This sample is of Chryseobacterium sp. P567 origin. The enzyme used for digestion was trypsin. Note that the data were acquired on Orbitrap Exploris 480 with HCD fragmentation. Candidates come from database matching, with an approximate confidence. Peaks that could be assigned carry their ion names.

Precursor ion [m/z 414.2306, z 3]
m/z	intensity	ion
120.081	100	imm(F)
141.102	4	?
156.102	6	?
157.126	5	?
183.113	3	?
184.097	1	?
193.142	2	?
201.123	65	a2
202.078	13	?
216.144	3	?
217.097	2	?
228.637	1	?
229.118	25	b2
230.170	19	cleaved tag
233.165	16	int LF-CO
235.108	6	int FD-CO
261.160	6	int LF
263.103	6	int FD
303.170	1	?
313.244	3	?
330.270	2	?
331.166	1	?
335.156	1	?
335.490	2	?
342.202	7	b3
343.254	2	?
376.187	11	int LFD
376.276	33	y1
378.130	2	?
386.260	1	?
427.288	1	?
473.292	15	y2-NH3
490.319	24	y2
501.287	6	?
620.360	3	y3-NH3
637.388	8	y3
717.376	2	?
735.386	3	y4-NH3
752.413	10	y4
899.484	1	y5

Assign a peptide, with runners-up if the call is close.
DILFDFNK(+229.16) (prob. 99%)

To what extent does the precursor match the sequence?
The deviation from the calculated m/z of 414.2307 is -0.2 ppm.

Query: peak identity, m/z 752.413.
Ion: y4. m/z: 752.413. Corresponds to the last 4 residues (DFNK), charge 1+.

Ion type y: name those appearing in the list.
y1, y2, y3, y4 and y5.